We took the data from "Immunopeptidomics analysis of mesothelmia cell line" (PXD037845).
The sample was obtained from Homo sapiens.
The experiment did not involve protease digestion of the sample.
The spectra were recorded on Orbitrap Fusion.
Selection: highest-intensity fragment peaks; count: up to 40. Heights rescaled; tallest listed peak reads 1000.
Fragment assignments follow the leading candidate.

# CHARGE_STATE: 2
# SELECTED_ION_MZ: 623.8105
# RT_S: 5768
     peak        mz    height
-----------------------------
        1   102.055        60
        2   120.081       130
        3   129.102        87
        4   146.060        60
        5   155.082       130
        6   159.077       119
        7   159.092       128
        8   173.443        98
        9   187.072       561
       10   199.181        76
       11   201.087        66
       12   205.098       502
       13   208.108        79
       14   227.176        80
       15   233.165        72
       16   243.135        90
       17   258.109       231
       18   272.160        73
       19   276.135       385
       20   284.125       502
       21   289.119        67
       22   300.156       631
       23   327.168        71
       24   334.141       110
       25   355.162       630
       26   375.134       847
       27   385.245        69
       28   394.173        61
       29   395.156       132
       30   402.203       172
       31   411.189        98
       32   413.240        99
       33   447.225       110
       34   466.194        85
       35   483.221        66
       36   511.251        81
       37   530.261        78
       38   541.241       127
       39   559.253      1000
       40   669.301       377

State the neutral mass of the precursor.
M = (m/z − 1.00728) × 2 = 1245.606 Da.

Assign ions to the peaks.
[(102.055, "imm(E)"), (120.081, "imm(F)"), (155.082, "int(PG)"), (159.077, "a2"), (159.092, "imm(W)"), (187.072, "b2"), (199.181, "int(LL-CO)"), (201.087, "int(EA)"), (205.098, "y1"), (227.176, "int(LL)"), (243.135, "int(EL)"), (258.109, "int(GEA)"), (272.160, "a3"), (276.135, "y2"), (284.125, "int(PGE)"), (300.156, "b3"), (355.162, "int(PGEA)"), (385.245, "a4"), (413.240, "b4"), (541.241, "y5-H2O"), (559.253, "y5"), (669.301, "y6-H2O")]

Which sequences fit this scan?
1. GELLFQPGEAW - 99%

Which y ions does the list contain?
y1, y2 and y5.